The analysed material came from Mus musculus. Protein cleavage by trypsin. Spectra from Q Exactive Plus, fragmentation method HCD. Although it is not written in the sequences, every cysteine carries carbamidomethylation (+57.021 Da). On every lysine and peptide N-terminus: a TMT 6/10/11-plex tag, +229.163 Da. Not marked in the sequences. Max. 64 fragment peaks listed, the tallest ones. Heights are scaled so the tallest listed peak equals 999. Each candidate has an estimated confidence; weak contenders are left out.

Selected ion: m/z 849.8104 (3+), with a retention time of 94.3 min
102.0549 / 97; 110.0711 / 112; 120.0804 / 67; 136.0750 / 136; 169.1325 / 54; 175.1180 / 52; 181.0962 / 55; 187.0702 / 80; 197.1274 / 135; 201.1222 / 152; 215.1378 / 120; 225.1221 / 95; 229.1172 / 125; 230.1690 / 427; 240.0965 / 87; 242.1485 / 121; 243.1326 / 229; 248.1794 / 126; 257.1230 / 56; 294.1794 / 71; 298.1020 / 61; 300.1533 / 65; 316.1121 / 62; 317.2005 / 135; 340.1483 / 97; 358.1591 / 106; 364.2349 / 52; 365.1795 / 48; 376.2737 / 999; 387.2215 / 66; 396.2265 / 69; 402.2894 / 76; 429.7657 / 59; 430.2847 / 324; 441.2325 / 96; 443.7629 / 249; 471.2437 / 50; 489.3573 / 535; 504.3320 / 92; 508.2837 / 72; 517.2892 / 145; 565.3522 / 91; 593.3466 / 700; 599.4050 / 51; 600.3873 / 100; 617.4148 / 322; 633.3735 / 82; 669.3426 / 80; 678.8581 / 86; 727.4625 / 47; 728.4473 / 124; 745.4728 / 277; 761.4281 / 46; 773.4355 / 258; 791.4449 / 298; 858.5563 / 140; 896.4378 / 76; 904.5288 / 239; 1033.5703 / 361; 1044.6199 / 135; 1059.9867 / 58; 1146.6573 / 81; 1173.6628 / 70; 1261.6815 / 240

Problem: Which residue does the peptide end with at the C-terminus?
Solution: That is lysine (K).

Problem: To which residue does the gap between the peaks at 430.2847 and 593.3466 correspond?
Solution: Gap 163.0619: tyrosine (Y), residue mass 163.0633.

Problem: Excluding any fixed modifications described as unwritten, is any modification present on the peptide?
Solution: No modification to report.

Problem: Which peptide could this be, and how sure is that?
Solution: SIYPTLEIDIEGELQQLK - 0.99

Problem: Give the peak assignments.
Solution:
102.0549: immonium E
136.0750: immonium Y
187.0702: int EG
197.1274: int TL-H2O
201.1222: int ID-CO
215.1378: int TL
225.1221: int LE-H2O
229.1172: int ID
230.1690: intact tag
242.1485: int LQ
243.1326: int LE
257.1230: int QQ
298.1020: int EGE-H2O
300.1533: int IEG
316.1121: int EGE
317.2005: b1
340.1483: int EID-H2O
358.1591: int EID
376.2737: y1
402.2894: a2
430.2847: b2
441.2325: int PTLE
471.2437: int LEID
489.3573: y2
565.3522: a3
593.3466: b3
599.4050: y3-H2O
600.3873: y3-NH3
617.4148: y3
669.3426: int PTLEID
727.4625: y4-H2O
728.4473: y4-NH3
745.4728: y4
773.4355: b5-H2O
791.4449: b5
858.5563: y5
904.5288: b6
1033.5703: b7
1044.6199: y7
1146.6573: b8
1173.6628: y8
1261.6815: b9

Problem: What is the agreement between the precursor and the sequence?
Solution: Taking 849.8156 as the calculated m/z, the error equals -6.1 ppm.

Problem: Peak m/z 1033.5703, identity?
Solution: m/z 1033.5703 is identified as b7, representing the first 7 residues (SIYPTLE), charge 1+.